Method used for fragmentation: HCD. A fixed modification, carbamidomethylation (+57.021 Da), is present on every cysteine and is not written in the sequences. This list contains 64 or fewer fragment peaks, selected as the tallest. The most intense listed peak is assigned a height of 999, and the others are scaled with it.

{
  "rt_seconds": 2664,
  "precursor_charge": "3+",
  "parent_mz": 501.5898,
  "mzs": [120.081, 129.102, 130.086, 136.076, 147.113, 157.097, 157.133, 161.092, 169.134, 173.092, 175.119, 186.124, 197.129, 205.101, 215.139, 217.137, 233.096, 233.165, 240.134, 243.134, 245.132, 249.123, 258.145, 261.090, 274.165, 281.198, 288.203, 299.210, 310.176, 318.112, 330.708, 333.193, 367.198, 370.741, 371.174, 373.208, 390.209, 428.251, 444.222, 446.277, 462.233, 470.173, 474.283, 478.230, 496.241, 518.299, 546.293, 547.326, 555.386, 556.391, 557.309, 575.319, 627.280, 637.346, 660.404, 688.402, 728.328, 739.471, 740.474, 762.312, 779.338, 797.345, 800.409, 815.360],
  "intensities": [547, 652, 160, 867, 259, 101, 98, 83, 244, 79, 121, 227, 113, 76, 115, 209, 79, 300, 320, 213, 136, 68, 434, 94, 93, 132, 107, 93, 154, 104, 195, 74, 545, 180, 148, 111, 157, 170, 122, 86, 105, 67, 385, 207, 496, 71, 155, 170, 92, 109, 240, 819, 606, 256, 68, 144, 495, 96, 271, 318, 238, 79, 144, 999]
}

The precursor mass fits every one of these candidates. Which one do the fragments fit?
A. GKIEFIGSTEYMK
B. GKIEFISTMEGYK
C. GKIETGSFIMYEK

B

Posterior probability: 0.99
Ions assigned: imm F at 120.081, y1-H2O at 129.102, y1-NH3 at 130.086, imm Y at 136.076, y1 at 147.113, b2 at 186.124, internal-TM-CO at 205.101, internal-IE-CO at 215.139, internal-TM at 233.096, internal-IE at 243.134, internal-ME at 261.090, b3-H2O at 281.198, b3 at 299.210, y2 at 310.176, internal-MEG at 318.112, y3 at 367.198, b4 at 428.251, y4-H2O at 478.230, y4 at 496.241, internal-KIEF at 518.299, a5 at 547.326, b5-H2O at 557.309, b5 at 575.319, y5 at 627.280, a6 at 660.404, b6 at 688.402, y6 at 728.328, y7-H2O at 797.345, y7 at 815.360